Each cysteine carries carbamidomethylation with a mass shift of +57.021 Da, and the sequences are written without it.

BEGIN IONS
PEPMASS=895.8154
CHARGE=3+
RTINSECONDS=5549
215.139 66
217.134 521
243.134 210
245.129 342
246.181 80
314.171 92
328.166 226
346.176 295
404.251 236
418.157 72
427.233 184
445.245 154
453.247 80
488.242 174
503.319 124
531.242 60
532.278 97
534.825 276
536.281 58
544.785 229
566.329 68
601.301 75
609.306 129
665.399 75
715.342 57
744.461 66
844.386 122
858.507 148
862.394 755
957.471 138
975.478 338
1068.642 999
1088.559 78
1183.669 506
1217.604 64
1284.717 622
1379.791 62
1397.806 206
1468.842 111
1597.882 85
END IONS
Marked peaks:
* 246.181 = y2 +VK
* 404.251 = y4 +SA
* 503.319 = y5 +V
* 744.461 = y7 +QI
* 858.507 = y8 +N
* 1068.642 = y10 +PL
* 534.825 = y10^2
* 1183.669 = y11 +D
* 1284.717 = y12 +T
* 1397.806 = y13 +L
* 1468.842 = y14 +A
* 1597.882 = y15 +E
* 245.129 = b2 +[+26.0157]-AF
* 346.176 = b3 +T
* 445.245 = b4 +V
* 532.278 = b5 +S
* 862.394 = b8 +SNE
* 975.478 = b9 +I
* 1088.559 = b10 +L
* 1217.604 = b11 +E
* 1379.791 = y13-H2O
* 328.166 = b3-H2O
* 427.233 = b4-H2O
* 601.301 = b6-H2O
* 715.342 = b7-H2O
* 844.386 = b8-H2O
* 957.471 = b9-H2O
* 217.134 = a2
* 215.139 = int. LT
* 243.134 = int. EI
* 314.171 = int. LEA
* 418.157 = int. SSNE
* 453.247 = int. PLNQ
* 566.329 = int. PLNQI
* 665.399 = int. PLNQIV
Candidate peptides:
- [+26.0157]-AFTVSSNEILEALTDPLNQIVSAVK (prob. 75%)

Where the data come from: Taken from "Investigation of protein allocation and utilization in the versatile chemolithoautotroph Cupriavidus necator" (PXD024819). Organism of origin: Cupriavidus necator H16. The sample: strain: H16 (DSM 428); genome: GCA_000009285.2; material: whole cells; setting: chemostat steady state; medium: minimal medium, ammonium limitation (fructose carbon source); dilution rate: 0.25 per hour. Digestion enzyme: trypsin. Fragmentation was carried out by HCD, with Q Exactive HF as the instrument.